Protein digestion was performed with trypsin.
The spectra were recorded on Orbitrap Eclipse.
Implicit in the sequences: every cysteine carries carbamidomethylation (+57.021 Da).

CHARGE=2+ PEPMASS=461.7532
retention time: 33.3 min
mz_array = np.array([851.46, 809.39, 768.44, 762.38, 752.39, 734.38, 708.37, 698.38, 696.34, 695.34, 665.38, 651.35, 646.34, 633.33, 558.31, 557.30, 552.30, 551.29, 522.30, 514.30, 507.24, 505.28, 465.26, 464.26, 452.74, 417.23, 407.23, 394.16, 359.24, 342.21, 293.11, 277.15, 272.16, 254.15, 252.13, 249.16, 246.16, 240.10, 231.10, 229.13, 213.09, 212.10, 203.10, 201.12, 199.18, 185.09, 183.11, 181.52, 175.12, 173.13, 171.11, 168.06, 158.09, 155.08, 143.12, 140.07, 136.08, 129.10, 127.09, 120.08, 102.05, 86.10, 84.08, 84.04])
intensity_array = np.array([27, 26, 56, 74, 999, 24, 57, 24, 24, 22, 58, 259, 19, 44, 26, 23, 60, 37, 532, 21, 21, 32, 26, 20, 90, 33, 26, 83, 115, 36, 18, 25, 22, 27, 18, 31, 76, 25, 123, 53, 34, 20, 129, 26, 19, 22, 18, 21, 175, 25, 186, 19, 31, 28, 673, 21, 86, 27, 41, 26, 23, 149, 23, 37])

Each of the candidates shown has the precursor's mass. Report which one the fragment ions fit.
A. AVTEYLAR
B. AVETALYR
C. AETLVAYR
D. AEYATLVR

Answer: A
b and y ions with a match: 9 for A, 5 for B, 2 for C and 2 for D.

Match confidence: very strong
Fragment annotation: imm. E-H2O at 84.04 | imm. L/I at 86.10 | imm. E at 102.05 | imm. Y at 136.08 | a2 at 143.12 | y1-NH3 at 158.09 | b2 at 171.11 | VT-CO internal at 173.13 | y1 at 175.12 | VT-H2O internal at 183.11 | VT internal at 201.12 | TE-CO internal at 203.10 | TE-H2O internal at 213.09 | y2-NH3 at 229.13 | TE internal at 231.10 | y2 at 246.16 | YL-CO internal at 249.16 | b3-H2O at 254.15 | b3 at 272.16 | YL internal at 277.15 | EY internal at 293.11 | y3-NH3 at 342.21 | y3 at 359.24 | TEY internal at 394.16 | y7-H2O^2+ at 417.23 | y4-NH3 at 505.28 | TEYL internal at 507.24 | y4 at 522.30 | y5-H2O at 633.33 | y5 at 651.35 | y6-H2O at 734.38 | y6 at 752.39 | y7 at 851.46